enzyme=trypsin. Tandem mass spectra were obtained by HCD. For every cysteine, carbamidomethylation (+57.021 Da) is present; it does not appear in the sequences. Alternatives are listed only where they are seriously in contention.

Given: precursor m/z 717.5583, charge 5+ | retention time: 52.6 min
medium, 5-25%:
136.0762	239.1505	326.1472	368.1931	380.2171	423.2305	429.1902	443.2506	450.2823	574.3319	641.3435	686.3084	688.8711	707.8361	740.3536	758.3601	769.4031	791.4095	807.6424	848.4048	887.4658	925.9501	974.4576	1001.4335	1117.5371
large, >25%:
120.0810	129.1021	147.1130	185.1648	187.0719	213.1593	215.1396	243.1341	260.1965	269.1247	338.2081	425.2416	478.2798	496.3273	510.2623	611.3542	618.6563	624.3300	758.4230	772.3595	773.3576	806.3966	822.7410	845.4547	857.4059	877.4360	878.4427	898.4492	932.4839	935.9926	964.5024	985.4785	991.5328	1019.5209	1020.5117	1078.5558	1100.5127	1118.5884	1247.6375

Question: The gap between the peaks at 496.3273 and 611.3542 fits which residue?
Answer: A difference of 115.0269 is observed; it matches aspartate (D), residue mass 115.0269.

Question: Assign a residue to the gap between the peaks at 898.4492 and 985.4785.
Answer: Taking the difference yields 87.0293, in agreement with serine (S), residue mass 87.0320.

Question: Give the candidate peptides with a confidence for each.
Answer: VLQHYQESDKGEELGPGNVQKEVSSSFDHVIK
Confidence in the match: near certain

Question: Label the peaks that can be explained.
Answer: 120.0810: immonium F, 129.1021: y1-H2O+, 136.0762: immonium Y, 147.1130: y1+, 185.1648: a2+, 187.0719: GE internal, 213.1593: b2+, 215.1396: EL-CO internal, 243.1341: EL internal, 260.1965: y2+, 269.1247: PGN internal, 326.1472: GPGN internal, 368.1931: PGNV internal, 423.2305: y7++, 429.1902: QHY internal, 450.2823: a4+, 478.2798: b4+, 496.3273: y4+, 510.2623: y9++, 611.3542: y5+, 624.3300: y17+++, 641.3435: b5+, 707.8361: b12++, 758.4230: y6+, 769.4031: b6+, 772.3595: b13++, 822.7410: b22+++, 845.4547: y7+, 848.4048: b15-H2O++, 857.4059: b15++, 887.4658: y16++, 898.4492: b7+, 932.4839: y8+, 935.9926: y17++, 964.5024: y18++, 985.4785: b8+, 1019.5209: y9+, 1100.5127: b9+, 1118.5884: y10+, 1247.6375: y11+

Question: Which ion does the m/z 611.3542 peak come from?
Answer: Ion y5+ is the peak at m/z 611.3542: the last 5 residues (DHVIK), charge 1+.